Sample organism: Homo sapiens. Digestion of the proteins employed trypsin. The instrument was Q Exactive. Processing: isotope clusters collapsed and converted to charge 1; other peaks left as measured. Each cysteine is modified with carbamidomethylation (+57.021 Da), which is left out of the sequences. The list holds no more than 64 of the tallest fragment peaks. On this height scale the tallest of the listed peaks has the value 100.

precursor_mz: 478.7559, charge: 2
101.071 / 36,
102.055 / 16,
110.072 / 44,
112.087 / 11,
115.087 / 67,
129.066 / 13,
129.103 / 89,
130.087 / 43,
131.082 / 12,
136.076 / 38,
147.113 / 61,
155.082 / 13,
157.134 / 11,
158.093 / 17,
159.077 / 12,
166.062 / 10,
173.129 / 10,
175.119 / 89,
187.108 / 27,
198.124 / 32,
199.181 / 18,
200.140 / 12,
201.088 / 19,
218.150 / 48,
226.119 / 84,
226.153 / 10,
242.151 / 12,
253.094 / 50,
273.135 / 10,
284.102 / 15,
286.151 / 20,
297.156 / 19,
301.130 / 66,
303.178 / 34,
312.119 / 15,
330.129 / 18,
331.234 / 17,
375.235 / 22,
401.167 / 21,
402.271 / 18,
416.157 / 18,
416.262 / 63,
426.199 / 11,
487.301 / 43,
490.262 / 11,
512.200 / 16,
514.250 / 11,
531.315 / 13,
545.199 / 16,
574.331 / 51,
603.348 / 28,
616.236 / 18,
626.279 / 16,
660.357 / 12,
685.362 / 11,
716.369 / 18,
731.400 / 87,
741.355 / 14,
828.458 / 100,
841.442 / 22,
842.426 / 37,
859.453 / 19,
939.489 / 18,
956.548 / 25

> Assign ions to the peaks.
[(147.113, "y1"), (218.150, "y2"), (331.234, "y3"), (402.271, "y4"), (531.315, "y5"), (660.357, "y6"), (731.400, "y7"), (859.453, "y8"), (226.119, "b2"), (297.156, "b3"), (426.199, "b4"), (626.279, "b6"), (129.103, "y1-H2O"), (130.087, "y1-NH3"), (200.140, "y2-H2O"), (841.442, "y8-H2O"), (842.426, "y8-NH3"), (198.124, "a2"), (312.119, "int AEE-H2O"), (330.129, "int AEE"), (401.167, "int AEEA"), (101.071, "imm Q"), (102.055, "imm E")]

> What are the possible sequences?
PQAEEALAK [99%]

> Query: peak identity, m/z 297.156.
m/z 297.156 is due to b3, that is, the first 3 residues (PQA), charge 1+.